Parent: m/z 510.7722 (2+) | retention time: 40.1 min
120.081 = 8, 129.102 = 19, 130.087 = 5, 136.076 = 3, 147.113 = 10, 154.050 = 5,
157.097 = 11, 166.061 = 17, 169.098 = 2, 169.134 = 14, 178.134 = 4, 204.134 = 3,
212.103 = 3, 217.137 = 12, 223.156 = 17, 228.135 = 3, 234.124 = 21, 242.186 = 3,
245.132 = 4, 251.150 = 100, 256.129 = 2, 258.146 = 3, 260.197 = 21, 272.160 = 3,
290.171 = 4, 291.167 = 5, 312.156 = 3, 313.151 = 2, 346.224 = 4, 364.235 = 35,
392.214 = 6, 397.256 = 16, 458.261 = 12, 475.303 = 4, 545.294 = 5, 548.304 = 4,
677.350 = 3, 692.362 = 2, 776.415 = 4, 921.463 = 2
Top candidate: IMVEGVTSGK
Confidence in the match: probable
PTMs: none
Elemental formula: C43H77N11O15S
Calculated monoisotopic mass: 1019.5321 Da
Precursor mass error: -2.2 ppm
Cleavages seen: 7 of 9
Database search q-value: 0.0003
Order not shown by the fragments: I1-M2, G5-V6
Fragment matches:
147.11  y1
204.13  y2
291.17  y3
392.21  y4
548.30  y6
677.35  y7
776.42  y8
245.13  b2
129.10  y1-H2O
130.09  y1-NH3
217.14  a2

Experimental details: The biological source of the sample is Treponema denticola ATCC 35405. The sample: strain: ATCC 35405. Enzyme used for proteolysis: trypsin. The fragmentation method was HCD, and the measurements were made on Q Exactive.